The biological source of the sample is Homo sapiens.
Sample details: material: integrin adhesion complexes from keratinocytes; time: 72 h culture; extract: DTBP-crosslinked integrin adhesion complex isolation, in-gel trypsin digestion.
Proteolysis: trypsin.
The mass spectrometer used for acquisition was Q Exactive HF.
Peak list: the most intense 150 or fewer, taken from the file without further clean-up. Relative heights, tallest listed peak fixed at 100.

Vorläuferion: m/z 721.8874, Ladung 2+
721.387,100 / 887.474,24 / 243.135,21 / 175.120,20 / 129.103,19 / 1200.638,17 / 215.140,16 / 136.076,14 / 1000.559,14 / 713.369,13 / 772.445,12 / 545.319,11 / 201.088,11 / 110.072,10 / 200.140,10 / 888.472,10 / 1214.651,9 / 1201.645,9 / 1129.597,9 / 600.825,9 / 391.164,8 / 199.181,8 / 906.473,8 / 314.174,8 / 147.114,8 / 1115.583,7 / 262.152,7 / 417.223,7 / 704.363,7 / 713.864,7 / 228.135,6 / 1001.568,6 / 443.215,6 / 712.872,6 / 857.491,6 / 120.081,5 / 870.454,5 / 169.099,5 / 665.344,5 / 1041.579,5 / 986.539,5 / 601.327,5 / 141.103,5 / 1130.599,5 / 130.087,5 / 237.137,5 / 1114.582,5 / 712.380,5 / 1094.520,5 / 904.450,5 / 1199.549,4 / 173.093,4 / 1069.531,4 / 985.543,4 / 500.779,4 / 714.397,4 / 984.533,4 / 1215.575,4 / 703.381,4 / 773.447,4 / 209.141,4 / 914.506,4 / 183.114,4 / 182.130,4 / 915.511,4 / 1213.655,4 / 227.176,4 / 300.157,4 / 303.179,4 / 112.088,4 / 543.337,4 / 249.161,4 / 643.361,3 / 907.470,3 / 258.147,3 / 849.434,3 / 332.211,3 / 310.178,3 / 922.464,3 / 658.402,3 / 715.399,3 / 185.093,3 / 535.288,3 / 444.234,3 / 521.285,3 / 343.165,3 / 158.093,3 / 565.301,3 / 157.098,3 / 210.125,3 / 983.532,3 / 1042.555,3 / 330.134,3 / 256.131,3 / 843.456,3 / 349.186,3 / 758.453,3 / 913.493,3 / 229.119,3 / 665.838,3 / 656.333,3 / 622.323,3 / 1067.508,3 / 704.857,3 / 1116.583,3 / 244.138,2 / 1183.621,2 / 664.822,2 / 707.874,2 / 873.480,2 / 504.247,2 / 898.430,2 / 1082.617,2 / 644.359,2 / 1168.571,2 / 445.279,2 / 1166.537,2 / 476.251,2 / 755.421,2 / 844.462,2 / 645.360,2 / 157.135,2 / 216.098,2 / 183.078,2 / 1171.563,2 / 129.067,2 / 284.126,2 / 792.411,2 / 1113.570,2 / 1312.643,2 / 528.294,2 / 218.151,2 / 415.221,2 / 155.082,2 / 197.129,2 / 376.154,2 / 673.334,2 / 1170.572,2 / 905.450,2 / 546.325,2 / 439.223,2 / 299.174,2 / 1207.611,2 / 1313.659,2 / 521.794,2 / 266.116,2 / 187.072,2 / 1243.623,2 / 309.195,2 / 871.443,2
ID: LQ[+0.9840]AEIDNIKNQR - 99%
Elemental formula: C60H103N19O22; Monoisotopic mass: 1441.7525 Da; Mass error: +5.4 ppm; Matched intensity: 36%; Bond coverage: 11 of 11; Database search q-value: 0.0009; Protein: Keratin, type II cytoskeletal 7 (KRT7, P08729); Protein positions: 318-329; Species: Homo sapiens; Observed mass: 1441.760 Da
Fragment ions: 112.09 is immonium R-NH3 | 158.09 is y1-NH3 | 175.12 is y1 | 215.14 is a2 | 243.14 is b2 | 244.14 is b2 isotope | 303.18 is y2 | 314.17 is b3 | 343.17 is int. IDN | 415.22 is a4 | 417.22 is y3 | 443.22 is b4 | 444.23 is y7 2+ | 500.78 is y8 2+ | 528.29 is y4-NH3 | 545.32 is y4 | 546.33 is y4 isotope | 565.30 is y9 2+ | 600.83 is y10 2+ | 601.33 is y10 2+ isotope | 656.33 is y11-H2O 2+ | 658.40 is y5 | 665.34 is y11 2+ | 712.87 is precursor-H2O 2+ | 713.37 is precursor-NH3 2+ | 713.86 is precursor-NH3 2+ isotope | 755.42 is y6-NH3 | 772.45 is y6 | 773.45 is y6 isotope | 870.45 is y7-NH3 | 887.47 is y7 | 888.47 is y7 isotope | 983.53 is y8-NH3 | 1000.56 is y8 | 1001.57 is y8 isotope | 1129.60 is y9 | 1130.60 is y9 isotope | 1183.62 is y10-NH3 | 1200.64 is y10 | 1201.65 is y10 isotope | 1312.64 is y11-NH3